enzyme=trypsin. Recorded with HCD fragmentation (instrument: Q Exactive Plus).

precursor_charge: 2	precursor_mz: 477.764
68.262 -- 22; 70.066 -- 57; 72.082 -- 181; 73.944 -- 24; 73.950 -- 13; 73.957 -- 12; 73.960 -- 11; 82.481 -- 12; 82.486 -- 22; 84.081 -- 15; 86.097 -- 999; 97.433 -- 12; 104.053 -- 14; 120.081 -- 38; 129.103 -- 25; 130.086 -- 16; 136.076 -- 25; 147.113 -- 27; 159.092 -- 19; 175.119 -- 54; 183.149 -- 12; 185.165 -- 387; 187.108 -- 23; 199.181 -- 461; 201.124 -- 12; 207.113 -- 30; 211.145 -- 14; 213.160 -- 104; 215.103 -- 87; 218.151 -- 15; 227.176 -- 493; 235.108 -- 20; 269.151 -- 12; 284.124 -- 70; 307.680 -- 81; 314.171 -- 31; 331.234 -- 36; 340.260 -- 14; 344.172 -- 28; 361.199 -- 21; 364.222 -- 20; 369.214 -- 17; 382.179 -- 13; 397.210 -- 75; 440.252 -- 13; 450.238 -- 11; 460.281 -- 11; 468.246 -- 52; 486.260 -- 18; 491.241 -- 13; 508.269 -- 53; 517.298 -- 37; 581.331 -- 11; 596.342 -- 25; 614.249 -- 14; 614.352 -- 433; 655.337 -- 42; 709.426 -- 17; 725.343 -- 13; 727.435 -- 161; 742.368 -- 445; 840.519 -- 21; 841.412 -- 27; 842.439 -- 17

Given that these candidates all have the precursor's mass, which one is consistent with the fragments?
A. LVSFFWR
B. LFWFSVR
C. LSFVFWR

The answer is A. Matched b and y fragment ions: 6 for A, 1 for B and 4 for C.

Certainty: 99%
Peak identities: y1 at 175.119, y2 at 361.199, y3 at 508.269, y4 at 655.337, y5 at 742.368, b2 at 213.160, y2-NH3 at 344.172, y3-NH3 at 491.241, y5-NH3 at 725.343, a2 at 185.165, int(VS) at 187.108, int(SF-CO) at 207.113, int(SF) at 235.108, int(SFF) at 382.179, immonium V at 72.082, immonium L/I at 86.097, immonium F at 120.081, immonium W at 159.092